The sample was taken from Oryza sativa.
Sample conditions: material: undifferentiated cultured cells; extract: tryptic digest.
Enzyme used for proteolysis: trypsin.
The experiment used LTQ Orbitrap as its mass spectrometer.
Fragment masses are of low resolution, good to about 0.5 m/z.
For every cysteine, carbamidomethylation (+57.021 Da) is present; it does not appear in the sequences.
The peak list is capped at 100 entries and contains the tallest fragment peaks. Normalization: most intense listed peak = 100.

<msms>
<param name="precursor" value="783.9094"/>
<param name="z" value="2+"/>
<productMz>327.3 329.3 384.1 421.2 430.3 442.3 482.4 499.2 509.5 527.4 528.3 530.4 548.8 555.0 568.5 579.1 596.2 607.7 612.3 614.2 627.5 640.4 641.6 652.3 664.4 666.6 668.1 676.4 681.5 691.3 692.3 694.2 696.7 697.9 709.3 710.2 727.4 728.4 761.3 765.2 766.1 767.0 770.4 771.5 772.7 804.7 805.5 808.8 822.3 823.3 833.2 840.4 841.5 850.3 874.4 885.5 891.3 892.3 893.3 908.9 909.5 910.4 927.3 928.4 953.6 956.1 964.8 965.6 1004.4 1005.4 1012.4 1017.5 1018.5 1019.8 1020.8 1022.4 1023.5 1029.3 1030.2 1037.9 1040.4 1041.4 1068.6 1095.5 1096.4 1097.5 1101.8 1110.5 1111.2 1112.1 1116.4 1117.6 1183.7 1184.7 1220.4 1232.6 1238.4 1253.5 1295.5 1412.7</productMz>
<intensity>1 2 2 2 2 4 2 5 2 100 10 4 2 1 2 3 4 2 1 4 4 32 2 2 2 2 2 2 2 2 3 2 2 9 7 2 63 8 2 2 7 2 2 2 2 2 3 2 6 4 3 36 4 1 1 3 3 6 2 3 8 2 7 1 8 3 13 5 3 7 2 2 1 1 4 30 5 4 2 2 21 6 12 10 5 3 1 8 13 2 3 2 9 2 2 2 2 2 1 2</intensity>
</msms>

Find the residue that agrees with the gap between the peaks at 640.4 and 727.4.
The gap amounts to 87.0; the matching residue is serine (S) at residue mass 87.0.

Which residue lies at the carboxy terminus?
The residue is arginine (R).

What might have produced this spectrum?
1. GPTQDDLLSLPTGPR 0.99

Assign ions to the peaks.
y5+ 527.4; y7+ 727.4; b8+ or y8+ 840.4; y6+ 640.4; b10+ 1040.4; y10+ 1068.6; y5+ iso1 528.3; y11+ 1183.7; y13-H2O++ 697.9; y9+ 953.6; b9-H2O+ 909.5; y7+ iso1 728.4; b7-H2O+ 709.3; b10+ iso1 1041.4; b5+ 499.2; b6+ 614.2; b7-H2O+ iso1 710.2; y6+ iso1 641.6; y13+ 1412.7; y4+ 430.3; y11+ iso1 1184.7

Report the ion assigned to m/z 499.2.
That peak, m/z 499.2, is b5+: the first 5 residues (GPTQD), charge 1+.

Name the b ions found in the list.
b5, b6 and b10.

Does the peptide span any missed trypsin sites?
None.

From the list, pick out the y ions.
y4, y5, y6, y7, y9, y10, y11 and y13.